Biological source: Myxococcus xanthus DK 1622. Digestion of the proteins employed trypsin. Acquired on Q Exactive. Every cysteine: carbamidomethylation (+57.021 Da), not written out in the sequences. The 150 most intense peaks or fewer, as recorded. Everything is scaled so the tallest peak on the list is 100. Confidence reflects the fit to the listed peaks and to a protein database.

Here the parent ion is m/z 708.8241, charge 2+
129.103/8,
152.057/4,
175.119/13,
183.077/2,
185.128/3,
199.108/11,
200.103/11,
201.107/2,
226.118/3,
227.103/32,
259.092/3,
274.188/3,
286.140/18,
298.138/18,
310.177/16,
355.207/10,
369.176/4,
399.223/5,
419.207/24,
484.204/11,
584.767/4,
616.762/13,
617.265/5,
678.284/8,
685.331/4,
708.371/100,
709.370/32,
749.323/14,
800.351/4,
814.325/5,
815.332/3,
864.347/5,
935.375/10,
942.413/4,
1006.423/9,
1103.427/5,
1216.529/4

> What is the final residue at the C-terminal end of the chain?
R, that is, arginine.

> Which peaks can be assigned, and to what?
{"175.119": "y1+", "419.207": "y3+", "678.284": "y6+", "749.323": "y7+", "864.347": "y8+", "1006.423": "y10+", "616.762": "y12++", "185.128": "b2+", "355.207": "y3-CH4SO+", "800.351": "y8-CH4SO+", "584.767": "y12-CH4SO++", "298.138": "int APE", "369.176": "int APEA", "484.204": "int PEAAD", "617.265": "y12++ isotope"}

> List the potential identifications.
{"LAPEAADAGSDPM[+15.9949]R": "very strong"}

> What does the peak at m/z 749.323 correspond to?
That's y7+ at m/z 749.323, in other words the last 7 residues (AGSDPMR), charge 1+.